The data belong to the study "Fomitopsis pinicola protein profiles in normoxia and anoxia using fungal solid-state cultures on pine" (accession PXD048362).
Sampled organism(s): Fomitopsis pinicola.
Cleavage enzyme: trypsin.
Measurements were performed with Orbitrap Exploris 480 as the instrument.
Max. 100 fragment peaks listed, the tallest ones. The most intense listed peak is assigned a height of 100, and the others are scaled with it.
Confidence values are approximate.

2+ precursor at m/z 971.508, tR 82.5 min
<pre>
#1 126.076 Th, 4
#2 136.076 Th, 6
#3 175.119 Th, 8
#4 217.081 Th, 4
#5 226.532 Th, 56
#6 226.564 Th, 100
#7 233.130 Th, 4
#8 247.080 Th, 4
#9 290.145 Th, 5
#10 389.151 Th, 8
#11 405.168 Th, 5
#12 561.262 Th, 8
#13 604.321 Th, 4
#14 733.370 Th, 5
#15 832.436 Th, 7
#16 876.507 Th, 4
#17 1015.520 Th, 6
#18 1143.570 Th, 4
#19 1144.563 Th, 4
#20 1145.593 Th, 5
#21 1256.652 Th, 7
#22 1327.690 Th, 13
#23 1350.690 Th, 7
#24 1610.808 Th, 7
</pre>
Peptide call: MEQLLALQNQIVGVDDR (prob. 0.99)
Modifications: none
Intensity explained: 24%
Cleavages seen: 9 of 16
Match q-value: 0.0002
Fragment ions:
175.12	y1
290.15	y2
405.17	y3
561.26	y5
1015.52	y9
1143.57	y10
1256.65	y11
1327.69	y12
389.15	b3
1144.56	y10+i